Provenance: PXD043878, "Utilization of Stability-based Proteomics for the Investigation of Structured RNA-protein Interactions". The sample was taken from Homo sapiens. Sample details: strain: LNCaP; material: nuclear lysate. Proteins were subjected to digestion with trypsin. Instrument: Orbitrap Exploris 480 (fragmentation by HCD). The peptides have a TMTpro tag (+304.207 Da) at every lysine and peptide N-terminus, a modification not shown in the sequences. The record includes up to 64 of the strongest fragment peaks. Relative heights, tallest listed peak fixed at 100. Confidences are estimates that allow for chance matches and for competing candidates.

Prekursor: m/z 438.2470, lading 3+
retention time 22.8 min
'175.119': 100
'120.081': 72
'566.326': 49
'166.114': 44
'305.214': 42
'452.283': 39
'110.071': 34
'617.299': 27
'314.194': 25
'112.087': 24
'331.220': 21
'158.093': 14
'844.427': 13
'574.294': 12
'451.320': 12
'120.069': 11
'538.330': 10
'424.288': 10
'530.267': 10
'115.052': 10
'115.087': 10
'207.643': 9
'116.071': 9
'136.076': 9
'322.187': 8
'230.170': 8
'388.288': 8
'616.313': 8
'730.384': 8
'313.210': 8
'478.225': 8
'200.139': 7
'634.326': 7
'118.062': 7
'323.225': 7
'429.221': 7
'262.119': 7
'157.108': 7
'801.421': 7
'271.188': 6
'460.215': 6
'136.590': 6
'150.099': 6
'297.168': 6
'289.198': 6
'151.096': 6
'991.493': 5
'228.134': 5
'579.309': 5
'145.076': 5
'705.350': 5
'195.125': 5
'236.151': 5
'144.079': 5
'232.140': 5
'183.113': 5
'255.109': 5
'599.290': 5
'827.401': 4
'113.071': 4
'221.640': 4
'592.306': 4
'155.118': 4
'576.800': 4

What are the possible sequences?
FNISTDRR
Posterior probability: 99%

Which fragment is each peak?
immonium R-NH3 (112.087), immonium F (120.081), y1-H2O (157.108), y1-NH3 (158.093), y2++ (166.114), y1 (175.119), internal-NI-CO (200.139), internal-NI (228.134), whole tag (305.214), y2-H2O (313.210), y2-NH3 (314.194), y2 (331.220), a1 (424.288), y3-NH3 (429.221), b1 (452.283), internal-STDR (460.215), y4-NH3 (530.267), a2 (538.330), b2 (566.326), y5-H2O (616.313), y5-NH3 (617.299), y5 (634.326), y6-NH3 (730.384), y7-NH3 (844.427)

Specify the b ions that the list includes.
b1 and b2.

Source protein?
Cold shock domain-containing protein E1 (CSDE1, O75534), residues 318 to 325.

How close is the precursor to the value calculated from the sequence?
That is an error of -2.1 ppm, since the calculated m/z is 438.2479.

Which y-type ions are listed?
y1, y2 and y5.